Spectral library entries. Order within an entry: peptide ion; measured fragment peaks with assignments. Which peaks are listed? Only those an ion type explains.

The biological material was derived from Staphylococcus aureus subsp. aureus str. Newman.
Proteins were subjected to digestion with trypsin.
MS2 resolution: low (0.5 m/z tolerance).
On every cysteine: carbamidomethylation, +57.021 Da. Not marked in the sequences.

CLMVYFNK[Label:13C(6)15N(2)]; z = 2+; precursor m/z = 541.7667
246.11	34	a2
274.07	20	b2
388.13	5	b3-NH3
405.17	34	b3
416.36	7	y3
504.18	13	b4
532.60	85	precursor-H2O²⁺
579.34	42	y4
667.35	7	b5
678.40	41	y5
809.48	100	y6
810.56	8	y6 isotope
Estimated probability: 0.98